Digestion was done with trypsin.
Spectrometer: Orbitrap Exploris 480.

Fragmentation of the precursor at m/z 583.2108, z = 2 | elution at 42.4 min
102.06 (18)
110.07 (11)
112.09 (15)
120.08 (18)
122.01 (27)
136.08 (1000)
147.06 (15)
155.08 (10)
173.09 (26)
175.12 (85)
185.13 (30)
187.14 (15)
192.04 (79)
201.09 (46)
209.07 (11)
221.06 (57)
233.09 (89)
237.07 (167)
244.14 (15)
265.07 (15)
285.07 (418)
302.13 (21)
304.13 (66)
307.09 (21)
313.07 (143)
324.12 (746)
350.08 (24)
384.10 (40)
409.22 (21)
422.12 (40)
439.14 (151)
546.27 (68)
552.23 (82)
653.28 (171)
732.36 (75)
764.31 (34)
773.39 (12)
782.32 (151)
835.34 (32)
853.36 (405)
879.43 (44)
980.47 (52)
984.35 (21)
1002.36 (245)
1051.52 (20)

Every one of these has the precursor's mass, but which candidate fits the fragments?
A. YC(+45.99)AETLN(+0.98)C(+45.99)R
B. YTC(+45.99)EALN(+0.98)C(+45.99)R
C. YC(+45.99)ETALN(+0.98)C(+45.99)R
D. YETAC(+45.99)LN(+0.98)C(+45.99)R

It is A, YC(+45.99)AETLN(+0.98)C(+45.99)R. Matched b and y fragment ions: 10 for A, 5 for B, 7 for C and 5 for D.

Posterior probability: 0.99
Assignments: 102.06 -> immonium E; 112.09 -> immonium R-NH3; 136.08 -> immonium Y; 173.09 -> AE-CO internal; 175.12 -> y(1); 201.09 -> AE internal; 285.07 -> a(2); 302.13 -> AET internal; 307.09 -> y(2)-NH3; 313.07 -> b(2); 324.12 -> y(2); 350.08 -> C(+45.99)AE internal; 384.10 -> b(3); 422.12 -> y(3)-NH3; 439.14 -> y(3); 552.23 -> y(4); 653.28 -> y(5); 764.31 -> y(6)-H2O; 782.32 -> y(6); 835.34 -> y(7)-H2O; 853.36 -> y(7); 984.35 -> y(8)-H2O; 1002.36 -> y(8)